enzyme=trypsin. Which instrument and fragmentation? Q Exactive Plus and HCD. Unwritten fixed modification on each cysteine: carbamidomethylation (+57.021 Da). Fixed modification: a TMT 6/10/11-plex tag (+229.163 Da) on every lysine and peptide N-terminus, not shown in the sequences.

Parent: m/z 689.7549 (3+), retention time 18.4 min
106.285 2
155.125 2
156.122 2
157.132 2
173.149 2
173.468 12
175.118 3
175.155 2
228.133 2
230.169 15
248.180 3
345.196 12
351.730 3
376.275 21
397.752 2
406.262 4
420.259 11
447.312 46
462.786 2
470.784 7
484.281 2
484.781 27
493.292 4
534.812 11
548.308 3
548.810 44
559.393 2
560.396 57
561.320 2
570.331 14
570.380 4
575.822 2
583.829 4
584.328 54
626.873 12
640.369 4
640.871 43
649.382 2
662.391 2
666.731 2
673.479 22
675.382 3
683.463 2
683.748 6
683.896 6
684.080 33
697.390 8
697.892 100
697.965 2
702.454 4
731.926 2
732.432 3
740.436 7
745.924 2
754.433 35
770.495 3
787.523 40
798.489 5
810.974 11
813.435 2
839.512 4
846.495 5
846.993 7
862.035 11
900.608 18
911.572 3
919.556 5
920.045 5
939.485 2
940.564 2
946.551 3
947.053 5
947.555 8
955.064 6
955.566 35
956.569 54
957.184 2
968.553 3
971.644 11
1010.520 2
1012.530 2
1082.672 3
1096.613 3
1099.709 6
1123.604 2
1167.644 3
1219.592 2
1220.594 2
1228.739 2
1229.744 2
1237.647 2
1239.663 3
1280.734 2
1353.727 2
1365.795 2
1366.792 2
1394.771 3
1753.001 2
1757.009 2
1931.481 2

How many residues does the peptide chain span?
It contains 12 residues.

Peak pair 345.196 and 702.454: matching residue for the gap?
The separation is 357.258, consistent with lysine (K) with a TMT 6/10/11-plex tag at residue mass 357.258.

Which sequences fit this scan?
DKHEQALNILAK
Conf.: near certain
Runners-up: none

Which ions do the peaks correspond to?
376.275	y1
447.312	y2
560.396	y3
673.479	y4
787.523	y5
900.608	y6
971.644	y7
1099.709	y8
1228.739	y9
1365.795	y10
862.035	y11 2+
345.196	b1
702.454	b2
351.730	b2 2+
839.512	b3
420.259	b3 2+
968.553	b4
484.781	b4 2+
1096.613	b5
548.810	b5 2+
1167.644	b6
584.328	b6 2+
1280.734	b7
640.871	b7 2+
1394.771	b8
697.892	b8 2+
754.433	b9 2+
810.974	b10 2+
846.495	b11 2+
770.495	y5-NH3
1082.672	y8-NH3
745.924	b9-NH3 2+
940.564	a4
683.748	precursor-H2O 3+
684.080	precursor-NH3 3+
228.133	int(LN)
230.169	whole tag
846.993	b11 2+ isotope
1229.744	y9 isotope
1366.792	y10 isotope

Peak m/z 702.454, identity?
That's b2 at m/z 702.454, in other words the first 2 residues (DK), charge 1+.

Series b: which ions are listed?
b1, b2, b3, b4, b5, b6, b7, b8, b9, b10 and b11.

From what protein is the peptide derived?
Major facilitator superfamily (MFS) profile domain-containing protein (CTHT_0057310, G0SCI1, Chaetomium thermophilum), residues 227 to 238.

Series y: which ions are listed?
y1, y2, y3, y4, y5, y6, y7, y8, y9, y10 and y11.